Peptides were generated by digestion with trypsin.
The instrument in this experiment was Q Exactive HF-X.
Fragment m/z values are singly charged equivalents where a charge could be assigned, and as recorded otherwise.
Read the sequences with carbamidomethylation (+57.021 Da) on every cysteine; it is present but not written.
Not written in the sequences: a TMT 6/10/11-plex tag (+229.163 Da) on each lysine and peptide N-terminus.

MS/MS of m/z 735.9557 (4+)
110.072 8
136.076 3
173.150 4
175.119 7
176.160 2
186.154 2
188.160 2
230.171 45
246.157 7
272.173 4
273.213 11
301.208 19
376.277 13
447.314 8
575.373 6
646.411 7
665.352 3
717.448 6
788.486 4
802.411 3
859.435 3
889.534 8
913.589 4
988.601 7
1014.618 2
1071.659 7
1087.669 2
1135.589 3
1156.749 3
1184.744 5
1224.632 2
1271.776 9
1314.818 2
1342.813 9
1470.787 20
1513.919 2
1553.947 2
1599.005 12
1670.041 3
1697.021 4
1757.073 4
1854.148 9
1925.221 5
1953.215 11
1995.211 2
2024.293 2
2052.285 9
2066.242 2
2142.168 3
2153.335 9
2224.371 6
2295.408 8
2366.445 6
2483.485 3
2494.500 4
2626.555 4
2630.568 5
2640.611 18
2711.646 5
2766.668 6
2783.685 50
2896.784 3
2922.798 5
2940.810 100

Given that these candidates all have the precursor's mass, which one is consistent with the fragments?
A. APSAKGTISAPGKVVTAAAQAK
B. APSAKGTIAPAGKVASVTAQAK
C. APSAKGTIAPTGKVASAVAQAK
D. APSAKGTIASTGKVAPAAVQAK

The answer is A, APSAKGTISAPGKVVTAAAQAK.

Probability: 0.99
Peak assignments:
m/z 2940.810: precursor
m/z 230.171: tag ion
m/z 301.208: b1
m/z 2640.611: y21
m/z 376.277: y1
m/z 1599.005: y12
m/z 273.213: a1
m/z 1953.215: b14
m/z 1342.813: b10
m/z 1271.776: b9
m/z 2153.335: b16
m/z 1854.148: b13
m/z 2052.285: b15
m/z 889.534: y7
m/z 447.314: y2
m/z 2295.408: b18
m/z 988.601: y8
m/z 1071.659: b7
m/z 646.411: y4
m/z 2224.371: b17
m/z 717.448: y5
m/z 2366.445: b19
m/z 575.373: y3
m/z 1925.221: a14
m/z 1184.744: b8
m/z 1757.073: y14
m/z 2494.500: b20
m/z 788.486: y6
m/z 913.589: b5
m/z 1670.041: y13
m/z 1156.749: a8
m/z 1014.618: y17²⁺
m/z 1314.818: a10
m/z 2024.293: a15
m/z 1087.669: y9